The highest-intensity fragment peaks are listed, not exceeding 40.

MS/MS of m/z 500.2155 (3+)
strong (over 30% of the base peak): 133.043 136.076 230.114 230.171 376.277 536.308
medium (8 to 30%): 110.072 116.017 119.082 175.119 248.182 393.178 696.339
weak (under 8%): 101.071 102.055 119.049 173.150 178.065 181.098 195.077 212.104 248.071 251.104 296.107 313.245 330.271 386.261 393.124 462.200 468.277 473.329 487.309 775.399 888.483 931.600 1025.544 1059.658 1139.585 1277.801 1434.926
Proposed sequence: TQYSC(+57.02)YC(+57.02)C(+57.02)K(+229.16)
How sure: very high
Close rivals: none in contention
Chemical formula: C59[13C]4H96N15[15N]O20S3 | Calculated mass: 1497.6253 Da | Explained intensity: 68% | Bond coverage: 5 of 8 | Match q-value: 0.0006 | Protein: Testin (TES, Q9UGI8) | Order not fixed by the main ion series: T1-Q2, S4-Y6
Fragment ions:
101.071 imm. Q
133.043 imm. C(cam)
136.076 imm. Y
212.104 b2-H2O
230.114 b2
230.171 tag ion
248.071 internal SC(+57.02)
251.104 internal YS
376.277 y1
393.178 b3
462.200 b4-H2O
536.308 y2
696.339 y3

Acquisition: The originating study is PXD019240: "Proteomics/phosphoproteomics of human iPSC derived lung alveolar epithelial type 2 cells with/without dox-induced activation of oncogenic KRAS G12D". Sampled organism(s): Homo sapiens. Experimental condition: strain: iPSC line with NKX2-1 GFP and SFTPC tdTomato reporters; material: iPSC-derived alveolar epithelial type 2 cells; genotype: doxycycline-inducible KRAS G12D in AAVS1; extract: whole proteome; tmt mix: doxycycline vs vehicle. Protease for the digest: trypsin. Run on Q Exactive HF-X. Peaks come from MaxQuant's processed lists, in which most multiply charged fragments are given as 1+.